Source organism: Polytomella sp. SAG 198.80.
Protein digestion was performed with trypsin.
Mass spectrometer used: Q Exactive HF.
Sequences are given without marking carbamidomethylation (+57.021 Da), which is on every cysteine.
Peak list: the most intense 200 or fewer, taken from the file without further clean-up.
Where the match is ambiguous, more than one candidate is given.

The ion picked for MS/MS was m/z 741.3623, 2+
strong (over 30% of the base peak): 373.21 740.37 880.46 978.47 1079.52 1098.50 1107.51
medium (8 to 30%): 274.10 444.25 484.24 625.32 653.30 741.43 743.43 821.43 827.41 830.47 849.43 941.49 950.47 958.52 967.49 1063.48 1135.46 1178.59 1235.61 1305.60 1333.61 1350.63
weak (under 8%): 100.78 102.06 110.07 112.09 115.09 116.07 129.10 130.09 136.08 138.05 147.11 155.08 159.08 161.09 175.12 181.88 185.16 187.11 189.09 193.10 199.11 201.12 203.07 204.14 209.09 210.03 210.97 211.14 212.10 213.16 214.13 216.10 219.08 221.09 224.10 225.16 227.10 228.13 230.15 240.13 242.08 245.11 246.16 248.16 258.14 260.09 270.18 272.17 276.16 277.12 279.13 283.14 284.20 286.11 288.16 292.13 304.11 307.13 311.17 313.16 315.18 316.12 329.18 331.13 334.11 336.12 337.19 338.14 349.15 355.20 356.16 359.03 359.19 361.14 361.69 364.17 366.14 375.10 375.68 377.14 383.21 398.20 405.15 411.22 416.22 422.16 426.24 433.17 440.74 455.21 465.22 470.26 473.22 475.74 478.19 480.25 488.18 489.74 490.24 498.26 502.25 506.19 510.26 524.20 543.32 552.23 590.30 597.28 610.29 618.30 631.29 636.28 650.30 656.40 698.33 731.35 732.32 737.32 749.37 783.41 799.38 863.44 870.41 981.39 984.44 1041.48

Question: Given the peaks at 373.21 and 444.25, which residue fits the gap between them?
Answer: Gap 71.04: alanine (A), residue mass 71.04.

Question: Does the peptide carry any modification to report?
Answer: None.

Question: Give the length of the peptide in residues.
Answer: 14 residues in total.

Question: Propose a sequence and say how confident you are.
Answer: TSDGYQSSLVAPEK (99%)

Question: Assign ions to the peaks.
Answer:
147.11: y1
276.16: y2
373.21: y3
444.25: y4
543.32: y5
656.40: y6
743.43: y7
830.47: y8
958.52: y9
189.09: b2
304.11: b3
361.14: b4
524.20: b5
129.10: y1-H2O
130.09: y1-NH3
258.14: y2-H2O
355.20: y3-H2O
426.24: y4-H2O
941.49: y9-NH3
506.19: b5-H2O
161.09: a2
102.06: E immonium
136.08: Y immonium

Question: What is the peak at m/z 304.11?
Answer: Peak m/z 304.11 -> b3: the first 3 residues (TSD), charge 1+.

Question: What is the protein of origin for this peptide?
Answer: PH domain-containing protein (PPAR00522_LOCUS9762, A0A7S0UZ79, Polytomella parva), residues 107 to 120.

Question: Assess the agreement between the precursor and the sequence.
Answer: The deviation from the calculated m/z of 741.3596 is +3.7 ppm.

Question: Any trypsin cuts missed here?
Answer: Missed sites: 0.